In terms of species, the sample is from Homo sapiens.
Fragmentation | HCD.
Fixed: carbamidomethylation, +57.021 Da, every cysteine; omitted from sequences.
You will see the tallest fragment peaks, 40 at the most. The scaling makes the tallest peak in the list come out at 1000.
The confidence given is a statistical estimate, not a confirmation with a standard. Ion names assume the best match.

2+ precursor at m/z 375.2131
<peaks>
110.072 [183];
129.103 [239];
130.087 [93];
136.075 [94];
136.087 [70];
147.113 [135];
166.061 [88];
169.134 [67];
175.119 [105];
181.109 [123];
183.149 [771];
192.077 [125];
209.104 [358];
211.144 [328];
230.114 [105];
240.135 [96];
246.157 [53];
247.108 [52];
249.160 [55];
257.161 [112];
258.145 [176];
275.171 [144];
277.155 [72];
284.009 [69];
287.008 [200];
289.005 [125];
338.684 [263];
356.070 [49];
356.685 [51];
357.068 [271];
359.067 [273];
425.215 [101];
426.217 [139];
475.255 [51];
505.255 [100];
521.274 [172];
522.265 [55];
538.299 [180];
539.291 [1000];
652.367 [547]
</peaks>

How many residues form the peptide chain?
Its length is 6 residues.

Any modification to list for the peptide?
No, nothing to report.

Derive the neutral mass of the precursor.
Applying (m/z − 1.00728) × 2 yields 748.412 Da.

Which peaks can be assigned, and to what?
147.11 -> y1, 275.17 -> y2, 652.37 -> y5, 211.14 -> b2, 475.26 -> b4, 129.10 -> y1-18, 130.09 -> y1-17, 257.16 -> y2-18, 258.15 -> y2-17, 521.27 -> y4-18, 183.15 -> a2, 230.11 -> internal TQ, 249.16 -> internal LY-28, 277.16 -> internal LY, 136.08 -> Imm-Y

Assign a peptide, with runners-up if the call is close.
* PLYTQK [98%]